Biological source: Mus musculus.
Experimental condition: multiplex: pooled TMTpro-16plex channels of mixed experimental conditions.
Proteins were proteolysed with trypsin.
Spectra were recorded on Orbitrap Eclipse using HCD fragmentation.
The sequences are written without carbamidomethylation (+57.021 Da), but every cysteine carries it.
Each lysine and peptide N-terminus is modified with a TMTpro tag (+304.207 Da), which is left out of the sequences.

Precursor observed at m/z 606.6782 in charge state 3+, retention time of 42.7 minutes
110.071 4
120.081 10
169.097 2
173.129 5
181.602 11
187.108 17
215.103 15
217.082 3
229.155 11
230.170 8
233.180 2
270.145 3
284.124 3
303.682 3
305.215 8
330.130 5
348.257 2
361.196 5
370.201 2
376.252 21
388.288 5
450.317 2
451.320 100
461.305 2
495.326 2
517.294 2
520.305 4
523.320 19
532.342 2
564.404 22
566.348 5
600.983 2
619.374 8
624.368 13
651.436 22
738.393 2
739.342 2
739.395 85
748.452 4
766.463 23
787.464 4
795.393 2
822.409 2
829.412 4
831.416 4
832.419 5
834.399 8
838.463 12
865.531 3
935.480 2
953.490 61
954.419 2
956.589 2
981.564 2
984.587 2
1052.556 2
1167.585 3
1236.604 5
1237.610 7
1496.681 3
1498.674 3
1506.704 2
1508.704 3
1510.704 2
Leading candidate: AFTDVDVDSIK (firm, 99%)
Calculated mass: 1817.0068 Da; Error: +3.3 ppm; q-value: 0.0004; Precursor neutral mass: 1817.013 Da
Interpreted peaks: immonium F = 120.081; int. DV-CO = 187.108; int. DV = 215.103; int. TD = 217.082; intact tag = 305.215; int. DVD = 330.130; a1 = 348.257; b1 = 376.252; y1 = 451.320; a2 = 495.326; b2 = 523.320; y2 = 564.404; b3 = 624.368; y3 = 651.436; b4 = 739.395; y4-H2O = 748.452; y4 = 766.463; b5 = 838.463; y5 = 865.531; b6-H2O = 935.480; b6 = 953.490; b7 = 1052.556; b8 = 1167.585; b9-H2O = 1236.604; b9-H2O+i = 1237.610